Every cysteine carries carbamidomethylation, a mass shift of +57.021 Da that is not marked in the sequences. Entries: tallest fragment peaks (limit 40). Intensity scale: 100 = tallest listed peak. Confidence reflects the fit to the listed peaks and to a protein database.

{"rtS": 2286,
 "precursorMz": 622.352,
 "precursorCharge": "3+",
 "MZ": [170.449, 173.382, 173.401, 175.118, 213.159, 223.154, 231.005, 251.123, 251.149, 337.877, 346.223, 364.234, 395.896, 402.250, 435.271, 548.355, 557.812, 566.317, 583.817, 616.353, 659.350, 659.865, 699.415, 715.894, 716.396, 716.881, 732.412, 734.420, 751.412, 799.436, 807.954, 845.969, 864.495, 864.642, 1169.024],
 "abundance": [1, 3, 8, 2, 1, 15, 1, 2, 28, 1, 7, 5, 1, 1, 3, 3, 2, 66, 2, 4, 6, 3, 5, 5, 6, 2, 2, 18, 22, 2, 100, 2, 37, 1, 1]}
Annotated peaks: y1 +R (175.118); y3 +IN (402.250); y6 +PSL (699.415); y9 2+ +FRQ(deam) (566.317); y11 2+ +AD (659.350); y12 2+ +L (715.894); y13 2+ +A (751.412); y14 2+ +L (807.954); y15 2+ +L (864.495); b2 +HL (251.149); b3 +L (364.234); b4 +A (435.271); b5 +L (548.355); b7 +AD (734.420); b10 2+ +FRQ(deam) (583.817); b13 2+ +PSL (732.412); b15 2+ +IN (845.969); y14-NH3 2+ (799.436); b3-H2O (346.223); a2 (223.154); p-H2O 3+ (616.353); y12 2+ M+1 (716.396)
Assignment: HLLALADFRQ(deam)PSLINR
Assignment confidence: secure
Could also be: -
PTMs: deamidation on Q10
Calculated mass: 1864.0319 Da
Bond coverage: 9 of 15
Species: Ferrimicrobium acidiphilum

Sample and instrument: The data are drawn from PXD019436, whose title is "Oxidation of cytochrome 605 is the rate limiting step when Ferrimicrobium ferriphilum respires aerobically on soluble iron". This sample is of Ferrimicrobium acidiphilum DSM 19497 origin. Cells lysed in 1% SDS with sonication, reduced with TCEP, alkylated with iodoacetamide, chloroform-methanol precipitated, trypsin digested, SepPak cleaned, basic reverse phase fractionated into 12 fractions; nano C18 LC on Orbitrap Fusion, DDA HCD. Sample conditions: run type: fraction series; strain: DSM 19497; material: cells; fraction: basic reverse phase fraction 03. The enzyme used for digestion was trypsin. Fragment spectra were generated by HCD and measured on Orbitrap Fusion.